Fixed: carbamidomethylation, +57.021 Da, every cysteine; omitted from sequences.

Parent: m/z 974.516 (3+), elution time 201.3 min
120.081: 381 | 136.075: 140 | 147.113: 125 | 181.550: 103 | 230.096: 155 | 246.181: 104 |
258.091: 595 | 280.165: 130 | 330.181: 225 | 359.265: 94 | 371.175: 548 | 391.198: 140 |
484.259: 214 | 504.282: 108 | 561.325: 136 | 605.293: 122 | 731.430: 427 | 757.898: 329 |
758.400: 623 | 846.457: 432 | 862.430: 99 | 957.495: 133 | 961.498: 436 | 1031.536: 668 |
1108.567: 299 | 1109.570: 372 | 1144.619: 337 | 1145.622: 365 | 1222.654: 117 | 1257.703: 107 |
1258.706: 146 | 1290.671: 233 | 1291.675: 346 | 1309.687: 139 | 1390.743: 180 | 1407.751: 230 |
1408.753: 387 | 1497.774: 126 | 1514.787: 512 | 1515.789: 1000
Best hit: GLYGIKDDVFLSVPCILGQN(+0.98)GISDLVK
Chance of being right: 99%
Modifications: deamidation on N20 | Molecular formula: C132H213N31O41S | Theoretical neutral mass: 2920.5256 Da | Backbone bonds with an ion: 15 of 26 | Species: Homo sapiens | Order not shown by the fragments: G1-G4, K6-D8, L11-V13, P14-C15, G18-Q19, G21-I22, S23-D24
Assigned peaks: 147.11 is y1; 246.18 is y2; 359.27 is y3; 561.33 is y5; 731.43 is y7; 846.46 is y8; 1031.54 is y10; 1144.62 is y11; 1257.70 is y12; 1514.79 is y14; 757.90 is y14^2; 391.20 is b4; 504.28 is b5; 862.43 is b8; 961.50 is b9; 1108.57 is b10; 1407.75 is b13; 957.50 is y9-NH3; 1497.77 is y14-NH3; 1290.67 is b12-H2O; 230.10 is int(PC-CO); 258.09 is int(PC); 371.18 is int(PCI); 484.26 is int(PCIL); 120.08 is imm. F; 136.08 is imm. Y; 1109.57 is b10 M+1; 1145.62 is y11 M+1; 1258.71 is y12 M+1; 1291.68 is b12-H2O M+1; 1408.75 is b13 M+1

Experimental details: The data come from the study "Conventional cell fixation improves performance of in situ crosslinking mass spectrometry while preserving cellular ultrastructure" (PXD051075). The study's record names Escherichia coli and Homo sapiens. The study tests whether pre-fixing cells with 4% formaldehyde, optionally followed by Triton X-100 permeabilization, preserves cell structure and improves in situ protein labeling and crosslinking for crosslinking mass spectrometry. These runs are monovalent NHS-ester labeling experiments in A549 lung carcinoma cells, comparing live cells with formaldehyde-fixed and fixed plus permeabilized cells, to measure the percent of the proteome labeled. Proteolysis was carried out with trypsin. Acquired on Orbitrap Eclipse with HCD.